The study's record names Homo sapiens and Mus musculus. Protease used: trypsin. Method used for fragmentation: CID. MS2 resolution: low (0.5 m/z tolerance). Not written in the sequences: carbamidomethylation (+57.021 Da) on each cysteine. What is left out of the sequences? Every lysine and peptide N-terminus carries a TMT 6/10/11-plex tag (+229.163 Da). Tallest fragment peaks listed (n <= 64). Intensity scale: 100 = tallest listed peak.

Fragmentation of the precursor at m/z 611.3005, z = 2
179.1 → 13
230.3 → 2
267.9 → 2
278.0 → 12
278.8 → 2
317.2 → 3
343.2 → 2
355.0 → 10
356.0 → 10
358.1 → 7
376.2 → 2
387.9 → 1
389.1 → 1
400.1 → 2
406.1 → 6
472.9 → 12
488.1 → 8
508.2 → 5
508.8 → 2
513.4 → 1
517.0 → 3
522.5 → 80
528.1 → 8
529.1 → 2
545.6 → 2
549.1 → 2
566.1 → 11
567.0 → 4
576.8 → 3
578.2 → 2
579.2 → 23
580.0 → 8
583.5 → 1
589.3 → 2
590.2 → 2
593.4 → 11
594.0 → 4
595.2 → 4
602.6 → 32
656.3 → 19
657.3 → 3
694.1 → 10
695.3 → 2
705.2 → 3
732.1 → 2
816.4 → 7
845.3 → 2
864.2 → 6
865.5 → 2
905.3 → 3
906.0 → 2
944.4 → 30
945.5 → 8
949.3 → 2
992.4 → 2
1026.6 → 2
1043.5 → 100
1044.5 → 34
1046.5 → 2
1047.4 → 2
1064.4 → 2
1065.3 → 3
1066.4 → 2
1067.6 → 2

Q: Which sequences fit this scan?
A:
- QGLQCQVC (prob. 0.99)

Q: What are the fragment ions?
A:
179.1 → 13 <y1>
230.3 → 2 <unknown>
267.9 → 2 <unknown>
278.0 → 12 <y2>
278.8 → 2 <unknown>
317.2 → 3 <unknown>
343.2 → 2 <unknown>
355.0 → 10 <unknown>
356.0 → 10 <unknown>
358.1 → 7 <b1>
376.2 → 2 <unknown>
387.9 → 1 <unknown>
389.1 → 1 <unknown>
400.1 → 2 <unknown>
406.1 → 6 <y3>
472.9 → 12 <unknown>
488.1 → 8 <unknown>
508.2 → 5 <unknown>
508.8 → 2 <unknown>
513.4 → 1 <unknown>
517.0 → 3 <unknown>
522.5 → 80 <unknown>
528.1 → 8 <b3>
529.1 → 2 <b3 M+1>
545.6 → 2 <unknown>
549.1 → 2 <y4-NH3>
566.1 → 11 <y4>
567.0 → 4 <y4 M+1>
576.8 → 3 <unknown>
578.2 → 2 <unknown>
579.2 → 23 <unknown>
580.0 → 8 <unknown>
583.5 → 1 <unknown>
589.3 → 2 <unknown>
590.2 → 2 <unknown>
593.4 → 11 <unknown>
594.0 → 4 <unknown>
595.2 → 4 <unknown>
602.6 → 32 <precursor-H2O++>
656.3 → 19 <b4>
657.3 → 3 <b4 M+1>
694.1 → 10 <y5>
695.3 → 2 <y5 M+1>
705.2 → 3 <unknown>
732.1 → 2 <unknown>
816.4 → 7 <b5>
845.3 → 2 <unknown>
864.2 → 6 <y7>
865.5 → 2 <unknown>
905.3 → 3 <unknown>
906.0 → 2 <unknown>
944.4 → 30 <b6>
945.5 → 8 <b6 M+1>
949.3 → 2 <unknown>
992.4 → 2 <unknown>
1026.6 → 2 <unknown>
1043.5 → 100 <b7>
1044.5 → 34 <b7 M+1>
1046.5 → 2 <unknown>
1047.4 → 2 <unknown>
1064.4 → 2 <unknown>
1065.3 → 3 <unknown>
1066.4 → 2 <unknown>
1067.6 → 2 <unknown>